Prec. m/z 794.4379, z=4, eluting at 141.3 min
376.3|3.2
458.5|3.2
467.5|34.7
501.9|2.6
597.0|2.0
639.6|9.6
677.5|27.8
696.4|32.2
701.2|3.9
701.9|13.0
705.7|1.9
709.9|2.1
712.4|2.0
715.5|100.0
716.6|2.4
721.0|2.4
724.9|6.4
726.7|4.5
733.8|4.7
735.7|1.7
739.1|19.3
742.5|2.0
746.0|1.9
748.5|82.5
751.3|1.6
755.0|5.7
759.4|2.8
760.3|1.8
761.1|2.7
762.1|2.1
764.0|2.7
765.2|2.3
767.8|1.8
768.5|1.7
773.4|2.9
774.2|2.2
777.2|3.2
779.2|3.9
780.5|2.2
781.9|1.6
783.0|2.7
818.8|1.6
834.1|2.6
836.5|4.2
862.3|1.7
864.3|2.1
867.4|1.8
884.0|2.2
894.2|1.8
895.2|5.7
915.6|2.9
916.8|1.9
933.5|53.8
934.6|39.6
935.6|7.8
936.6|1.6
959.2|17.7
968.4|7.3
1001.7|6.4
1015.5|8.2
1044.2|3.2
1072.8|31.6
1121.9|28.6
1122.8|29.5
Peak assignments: 467.5 -> y8^2+, 836.5 -> y7, 933.5 -> y8, 934.6 -> y8 isotope, 1015.5 -> b16^2+ or y9-17, 1121.9 -> b19^2+
Top hit: [+229.1629]-NYTLVTVFGNLHQAQLGGVPGTYQLVR, probability 90%
Mass error: +1.1 ppm; Backbone bonds with an ion: 2 of 26; Protein: Nuclear pore complex protein Nup93 (NUP93, Q8N1F7); Position in protein: 268-294; Observed mass: 3173.722 Da

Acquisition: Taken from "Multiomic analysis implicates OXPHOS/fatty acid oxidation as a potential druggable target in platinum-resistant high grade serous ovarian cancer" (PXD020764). The sample analysed here came from Homo sapiens. Sample conditions: material: cells; health: high grade serous ovarian cancer; extract: acetyl-lysine peptide enrichment (acetylome); multiplexed conditions: cell line pairs (platinum-sensitive and resistant), carboplatin 8 h, 24 h or vehicle, plus bridge channel. Protease for the digest: trypsin. Mass spectrometer: Orbitrap Fusion. Fragmentation method: CID. Fragment m/z values are accurate only to about 0.5.